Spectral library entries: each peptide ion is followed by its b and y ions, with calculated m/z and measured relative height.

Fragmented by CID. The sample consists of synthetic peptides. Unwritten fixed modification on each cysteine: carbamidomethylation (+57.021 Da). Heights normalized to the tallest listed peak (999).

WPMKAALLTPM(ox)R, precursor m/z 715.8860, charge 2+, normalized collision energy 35
(284.139, 59)[b(2)] (322.154, 42)[y(2)] (343.178, 26)[b(6) 2+] (409.234, 28)[y(7) 2+] (415.180, 70)[b(3)]
(419.207, 95)[y(3)] (456.262, 179)[b(8) 2+] (508.800, 144)[y(9) 2+] (520.255, 250)[y(4)] (543.275, 272)[b(4)]
(555.312, 37)[b(10) 2+] (574.320, 115)[y(10) 2+] (614.312, 113)[b(5)] (633.339, 221)[y(5)] (685.349, 999)[b(6)]
(746.423, 172)[y(6)] (798.433, 116)[b(7)] (817.460, 165)[y(7)] (888.497, 190)[y(8)] (911.517, 181)[b(8)]
(1012.565, 96)[b(9)] (1016.592, 120)[y(9)] (1109.618, 20)[b(10)] (1147.633, 62)[y(10)] (1244.685, 9)[y(11)]
(1256.653, 112)[b(11)]

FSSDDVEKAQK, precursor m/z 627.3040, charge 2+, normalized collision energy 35
(235.108, 122)[b(2)] (275.171, 33)[y(2)] (302.177, 3)[y(5) 2+] (322.140, 7)[b(3)] (346.208, 203)[y(3)]
(351.711, 13)[y(6) 2+] (409.224, 115)[y(7) 2+] (437.167, 103)[b(4)] (466.738, 69)[y(8) 2+] (474.303, 321)[y(4)]
(490.222, 10)[b(9) 2+] (510.254, 999)[y(9) 2+] (552.194, 141)[b(5)] (553.770, 756)[y(10) 2+] (554.251, 756)[b(10) 2+]
(603.346, 385)[y(5)] (651.262, 59)[b(6)] (702.414, 318)[y(6)] (780.305, 130)[b(7)] (817.441, 366)[y(7)]
(908.400, 46)[b(8)] (932.468, 236)[y(8)] (979.437, 134)[b(9)] (1019.500, 461)[y(9)] (1106.532, 82)[y(10)]
(1107.495, 311)[b(10)]

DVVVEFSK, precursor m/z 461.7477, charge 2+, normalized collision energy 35
(147.113, 4)[y(1)] (215.103, 359)[b(2)] (234.145, 15)[y(2)] (305.166, 1)[y(5) 2+] (314.171, 177)[b(3)]
(354.700, 62)[y(6) 2+] (381.213, 21)[y(3)] (404.234, 3)[y(7) 2+] (413.239, 59)[b(4)] (510.256, 100)[y(4)]
(542.282, 13)[b(5)] (609.324, 415)[y(5)] (689.350, 16)[b(6)] (708.393, 999)[y(6)] (776.383, 14)[b(7)]

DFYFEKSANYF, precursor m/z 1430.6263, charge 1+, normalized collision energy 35
(426.166, 97)[b(3)] (443.193, 3)[y(3)] (514.230, 10)[y(4)] (573.234, 129)[b(4)] (601.262, 10)[y(5)]
(702.277, 404)[b(5)] (729.357, 391)[y(6)] (830.372, 187)[b(6)] (858.399, 189)[y(7)] (917.404, 575)[b(7)]
(988.441, 568)[b(8)] (1005.468, 244)[y(8)] (1102.484, 695)[b(9)] (1168.531, 214)[y(9)] (1265.547, 999)[b(10)]
(1315.599, 635)[y(10)]

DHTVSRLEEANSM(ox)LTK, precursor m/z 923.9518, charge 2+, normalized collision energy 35
(354.141, 7)[b(3)] (361.245, 20)[y(3)] (453.209, 17)[b(4)] (455.221, 5)[y(8) 2+] (508.280, 11)[y(4)]
(534.259, 3)[b(9) 2+] (540.241, 7)[b(5)] (576.284, 5)[y(10) 2+] (595.312, 28)[y(5)] (626.799, 38)[b(11) 2+]
(654.335, 14)[y(11) 2+] (670.315, 41)[b(12) 2+] (696.342, 46)[b(6)] (709.355, 29)[y(6)] (743.833, 50)[b(13) 2+]
(747.385, 13)[y(13) 2+] (780.392, 70)[y(7)] (797.909, 52)[y(14) 2+] (800.375, 58)[b(14) 2+] (809.426, 108)[b(7)]
(850.899, 128)[b(15) 2+] (866.438, 999)[y(15) 2+] (909.435, 82)[y(8)] (938.469, 83)[b(8)] (1038.477, 13)[y(9)]
(1067.512, 98)[b(9)] (1138.549, 63)[b(10)] (1151.561, 20)[y(10)] (1252.592, 57)[b(11)] (1307.662, 4)[y(11)]
(1339.624, 17)[b(12)] (1394.694, 29)[y(12)] (1486.659, 23)[b(13)] (1493.763, 6)[y(13)] (1594.811, 4)[y(14)]
(1599.743, 26)[b(14)] (1700.791, 6)[b(15)]

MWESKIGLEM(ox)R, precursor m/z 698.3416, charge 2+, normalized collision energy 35
(311.155, 12)[y(5) 2+] (318.127, 340)[b(2)] (322.154, 147)[y(2)] (367.697, 5)[y(6) 2+] (388.194, 10)[b(6) 2+]
(416.705, 6)[b(7) 2+] (431.744, 25)[y(7) 2+] (447.170, 248)[b(3)] (451.197, 108)[y(3)] (473.247, 4)[b(8) 2+]
(475.260, 89)[y(8) 2+] (534.202, 173)[b(4)] (539.782, 159)[y(9) 2+] (564.281, 107)[y(4)] (611.286, 37)[b(10) 2+]
(621.302, 999)[y(5)] (632.821, 276)[y(10) 2+] (662.297, 245)[b(5)] (734.387, 814)[y(6)] (775.381, 492)[b(6)]
(832.402, 71)[b(7)] (862.482, 176)[y(7)] (945.486, 107)[b(8)] (949.514, 553)[y(8)] (1074.529, 204)[b(9)]
(1078.556, 343)[y(9)] (1221.564, 42)[b(10)] (1264.635, 20)[y(10)]

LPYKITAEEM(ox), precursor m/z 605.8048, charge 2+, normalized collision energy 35
(211.144, 40)[b(2)] (295.096, 125)[y(2)] (374.207, 41)[b(3)] (394.239, 1)[b(7) 2+] (424.138, 39)[y(3)]
(458.761, 1)[b(8) 2+] (495.176, 236)[y(4)] (500.736, 47)[y(8) 2+] (502.302, 111)[b(4)] (523.282, 81)[b(9) 2+]
(549.263, 999)[y(9) 2+] (596.223, 115)[y(5)] (615.386, 80)[b(5)] (709.307, 102)[y(6)] (716.434, 242)[b(6)]
(787.471, 165)[b(7)] (837.402, 80)[y(7)] (916.514, 358)[b(8)] (1000.466, 187)[y(8)] (1045.556, 309)[b(9)]
(1097.518, 54)[y(9)]

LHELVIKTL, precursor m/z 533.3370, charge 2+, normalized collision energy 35
(233.150, 256)[y(2)] (247.142, 13)[b(4) 2+] (251.150, 586)[b(2)] (287.202, 11)[y(5) 2+] (353.218, 11)[b(6) 2+]
(361.245, 286)[y(3)] (380.193, 350)[b(3)] (408.265, 32)[y(7) 2+] (417.266, 43)[b(7) 2+] (467.790, 999)[b(8) 2+]
(474.329, 242)[y(4)] (476.795, 668)[y(8) 2+] (493.277, 217)[b(4)] (573.397, 144)[y(5)] (592.345, 308)[b(5)]
(686.481, 276)[y(6)] (705.429, 559)[b(6)] (815.524, 758)[y(7)] (833.524, 310)[b(7)] (934.572, 65)[b(8)]
(952.583, 19)[y(8)]

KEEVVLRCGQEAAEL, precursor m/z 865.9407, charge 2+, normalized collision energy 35
(258.145, 11)[b(2)] (261.145, 3)[y(2)] (332.182, 1)[y(3)] (387.187, 13)[b(3)] (403.219, 5)[y(4)]
(486.256, 20)[b(4)] (517.240, 1)[y(9) 2+] (532.261, 10)[y(5)] (536.284, 7)[b(9) 2+] (573.782, 2)[y(10) 2+]
(585.324, 47)[b(5)] (600.314, 25)[b(10) 2+] (623.316, 7)[y(11) 2+] (660.320, 8)[y(6)] (664.835, 131)[b(11) 2+]
(698.408, 65)[b(6)] (700.354, 261)[b(12) 2+] (717.341, 16)[y(7)] (735.872, 558)[b(13) 2+] (737.372, 46)[y(13) 2+]
(800.393, 999)[b(14) 2+] (801.893, 125)[y(14) 2+] (854.509, 84)[b(7)] (877.372, 10)[y(8)] (1014.540, 30)[b(8)]
(1033.473, 132)[y(9)] (1071.562, 46)[b(9)] (1146.557, 104)[y(10)] (1199.620, 57)[b(10)] (1245.626, 96)[y(11)]
(1328.663, 39)[b(11)] (1344.694, 45)[y(12)] (1399.700, 23)[b(12)] (1470.737, 21)[b(13)] (1473.737, 39)[y(13)]
(1602.779, 26)[y(14)]